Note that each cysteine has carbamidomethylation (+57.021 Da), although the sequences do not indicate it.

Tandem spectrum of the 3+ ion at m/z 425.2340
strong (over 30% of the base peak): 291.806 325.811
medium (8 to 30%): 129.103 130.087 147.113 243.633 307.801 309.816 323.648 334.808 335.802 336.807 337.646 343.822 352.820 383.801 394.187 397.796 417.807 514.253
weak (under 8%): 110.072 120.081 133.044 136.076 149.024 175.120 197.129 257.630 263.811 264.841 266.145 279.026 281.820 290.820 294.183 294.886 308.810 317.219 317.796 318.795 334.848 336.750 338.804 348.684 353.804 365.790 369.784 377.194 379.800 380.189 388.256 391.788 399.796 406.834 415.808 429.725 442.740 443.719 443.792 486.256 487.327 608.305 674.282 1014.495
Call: RYGHCLVAGLK
Match confidence: 99%
Mods: only the fixed ones | Chemical formula: C56H92N18O14S | Theoretical neutral mass: 1272.6761 Da | Error: +3.2 ppm | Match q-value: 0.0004 | From protein: Large ribosomal subunit protein eL27y (RPL27B, Q8LCL3) | Protein positions: 37-47 | Protein's organism: Arabidopsis thaliana | Order not fixed by the main ion series: R1-G3
Identified fragments: 147.113 (y1) | 317.219 (y3) | 388.256 (y4) | 487.327 (y5) | 377.194 (b3) | 514.253 (b4) | 257.630 (b4^2) | 674.282 (b5) | 337.646 (b5^2) | 394.187 (b6^2) | 443.719 (b7^2) | 1014.495 (b9) | 129.103 (y1-H2O) | 130.087 (y1-NH3) | 486.256 (a4) | 110.072 (imm. H) | 133.044 (imm. C(cam)) | 136.076 (imm. Y)

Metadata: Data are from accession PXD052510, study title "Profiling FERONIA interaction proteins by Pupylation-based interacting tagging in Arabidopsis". Sample organism: Arabidopsis thaliana. Enzyme: trypsin. Note that the data were acquired on Orbitrap Fusion Lumos with HCD fragmentation.